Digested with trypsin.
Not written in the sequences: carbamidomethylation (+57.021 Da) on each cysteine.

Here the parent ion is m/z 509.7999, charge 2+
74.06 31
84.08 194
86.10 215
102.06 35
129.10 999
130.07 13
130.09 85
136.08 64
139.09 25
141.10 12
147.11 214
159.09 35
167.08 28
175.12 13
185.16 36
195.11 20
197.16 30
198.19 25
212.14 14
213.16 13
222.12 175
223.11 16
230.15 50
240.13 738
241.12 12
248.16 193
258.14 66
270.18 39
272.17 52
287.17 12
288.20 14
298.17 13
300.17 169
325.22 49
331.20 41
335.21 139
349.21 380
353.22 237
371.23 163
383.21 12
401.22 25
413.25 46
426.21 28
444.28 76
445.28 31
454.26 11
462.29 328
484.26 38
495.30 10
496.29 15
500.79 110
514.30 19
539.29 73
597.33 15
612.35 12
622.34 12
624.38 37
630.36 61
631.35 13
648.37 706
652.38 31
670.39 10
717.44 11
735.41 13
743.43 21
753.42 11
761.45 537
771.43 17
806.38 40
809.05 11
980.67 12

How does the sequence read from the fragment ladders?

The precursor, m/z 509.7999 with charge state 2+, has neutral mass 1017.585 Da.

Start at 19.018 (water plus a proton) and follow the y series from the C-terminus:
y1 147.11: +128.09 = K
y2 248.16: +101.05 = T
y3 349.21: +101.05 = T
y4 462.29: +113.08 = L/I
y5 648.37: +186.08 = W
y6 761.45: +113.08 = L/I
Interval from the last y ion to the full peptide (MH+): 257.14 = tentatively E + K, or R + T, order unknown

b series, reading in from the N-terminus, initial value a proton (1.007):
b2 258.14: +257.13 = tentatively A + W, or E + K, or R + T, order unknown
b3 371.23: +113.09 = L/I
b5 670.39: +299.16 = tentatively L/I + W, order unknown
b6 771.43: +101.04 = T
Last b -> MH+ - H2O (whole peptide): 229.15 = tentatively K + T, order unknown

So far the sequence reads [257.13]LWLTTK, with masses in place of the unread parts. Leu and Ile weigh the same, so both are written L.

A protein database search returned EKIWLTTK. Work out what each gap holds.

257.13: EK, 257.138 by calculation
Peptide mass: 1017.586 Da (calculated).

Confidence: 99%
Ion assignments:
imm T: 74.06
imm K-NH3: 84.08
imm L/I: 86.10
a_1: 102.06
y_1-H2O: 129.10
y_1-NH3: 130.09
y_1: 147.11
imm W: 159.09
a_2: 230.15
b_2-H2O: 240.13
b_2-NH3: 241.12
y_2: 248.16
b_2: 258.14
int IW-CO: 272.17
int IW: 300.17
y_3-H2O: 331.20
y_3: 349.21
b_3-H2O: 353.22
b_3: 371.23
int WLT-H2O: 383.21
int WLT: 401.22
int IWL: 413.25
y_4-H2O: 444.28
y_7(2+): 445.28
y_4: 462.29
parent-H2O(2+): 500.79
b_4-H2O: 539.29
y_5-H2O: 630.36
y_5-NH3: 631.35
y_5: 648.37
b_5-H2O: 652.38
b_5: 670.39
b_6-H2O: 753.42
y_6: 761.45
b_6: 771.43